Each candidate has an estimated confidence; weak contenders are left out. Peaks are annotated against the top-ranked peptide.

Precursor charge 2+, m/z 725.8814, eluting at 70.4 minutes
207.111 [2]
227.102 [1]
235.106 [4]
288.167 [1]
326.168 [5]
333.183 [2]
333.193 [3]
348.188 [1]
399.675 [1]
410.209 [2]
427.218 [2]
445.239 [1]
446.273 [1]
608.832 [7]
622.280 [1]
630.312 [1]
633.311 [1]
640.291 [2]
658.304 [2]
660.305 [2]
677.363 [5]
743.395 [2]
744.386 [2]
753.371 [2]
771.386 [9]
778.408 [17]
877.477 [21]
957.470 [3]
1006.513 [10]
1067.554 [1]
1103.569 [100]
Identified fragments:
- 207.111: a2
- 227.102: internal-PE
- 235.106: b2
- 326.168: internal-PEV
- 333.193: y2
- 348.188: b3
- 427.218: internal-PEVT
- 445.239: b4
- 446.273: y3
- 608.832: y11 2+
- 677.363: y6
- 778.408: y7
- 877.477: y8
- 1006.513: y9
- 1103.569: y10
Putative peptide: YAIPEVTSSGIWK
Certainty: confident, 99%
Runners-up: -
Molecular formula: C68H103N15O20 | Error: -1.5 ppm | Explained intensity: 83% | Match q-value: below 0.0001 | Precursor neutral mass: 1449.748 Da

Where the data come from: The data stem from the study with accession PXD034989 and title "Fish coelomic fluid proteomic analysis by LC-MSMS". The sample was digested using trypsin. For these measurements the instrument was timsTOF Pro.